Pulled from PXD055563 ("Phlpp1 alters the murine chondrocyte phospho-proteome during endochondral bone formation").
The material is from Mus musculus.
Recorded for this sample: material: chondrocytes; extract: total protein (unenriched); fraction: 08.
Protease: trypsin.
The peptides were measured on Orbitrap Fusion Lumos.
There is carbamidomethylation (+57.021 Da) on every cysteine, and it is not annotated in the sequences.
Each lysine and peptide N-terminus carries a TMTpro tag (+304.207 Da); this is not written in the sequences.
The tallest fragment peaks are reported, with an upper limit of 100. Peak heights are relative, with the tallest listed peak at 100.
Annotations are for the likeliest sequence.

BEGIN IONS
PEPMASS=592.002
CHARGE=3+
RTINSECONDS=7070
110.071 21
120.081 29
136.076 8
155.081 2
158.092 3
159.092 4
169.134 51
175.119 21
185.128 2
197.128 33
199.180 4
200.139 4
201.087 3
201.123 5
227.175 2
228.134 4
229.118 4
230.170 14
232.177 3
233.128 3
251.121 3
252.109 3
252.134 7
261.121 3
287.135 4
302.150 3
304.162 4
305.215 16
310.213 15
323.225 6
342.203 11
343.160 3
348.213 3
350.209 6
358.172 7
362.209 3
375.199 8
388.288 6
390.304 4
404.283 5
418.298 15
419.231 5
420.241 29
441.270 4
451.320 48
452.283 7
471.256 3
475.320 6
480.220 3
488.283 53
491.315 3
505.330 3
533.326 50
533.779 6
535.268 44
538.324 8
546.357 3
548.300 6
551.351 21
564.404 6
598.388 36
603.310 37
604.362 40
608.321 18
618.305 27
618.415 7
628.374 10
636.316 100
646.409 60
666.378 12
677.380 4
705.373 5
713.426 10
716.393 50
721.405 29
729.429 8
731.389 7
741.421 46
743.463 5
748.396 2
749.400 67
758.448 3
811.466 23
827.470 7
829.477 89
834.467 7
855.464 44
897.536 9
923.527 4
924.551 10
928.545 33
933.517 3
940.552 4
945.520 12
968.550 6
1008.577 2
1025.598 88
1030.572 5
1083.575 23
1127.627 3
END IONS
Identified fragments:
- b3, 636.316
- y7, 829.477
- y9, 1025.598
- b4, 749.400
- y4, 488.283
- internal-PV-CO, 169.134
- y6, 716.393
- b2, 535.268
- y5, 603.310
- internal-PV, 197.128
- y8, 928.545
- a4, 721.405
- b1, 420.241
- b3-H2O, 618.305
- y7-H2O, 811.466
- y1, 175.119
- a3, 608.321
- intact tag, 305.215
- internal-IPV, 310.213
- b6, 945.520
- internal-LLD, 342.203
- internal-PVLLD, 538.324
- y3, 375.199
- b4-H2O, 731.389
- y3-NH3, 358.172
- internal-LD-CO, 201.123
- internal-VLLD, 441.270
- internal-LL-CO, 199.180
- y2, 304.162
- y2-NH3, 287.135
- internal-LD, 229.118
- y1-NH3, 158.092
- internal-AE, 201.087
- y4-NH3, 471.256
- internal-IA, 185.128
- y9-NH3, 1008.577
- internal-LL, 227.175
Shortlist: {"N[Deamidated]DTIPVLLDIAER": "99%"}
Modifications: deamidation on N1
Chemical formula: C72[13C]7H133N17[15N]2O26
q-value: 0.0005
Protein match: Transient receptor potential cation channel subfamily V member 4 (Trpv4, Q9EPK8)
Location: 207-219
Organism: Mus musculus
Order not shown by the fragments: none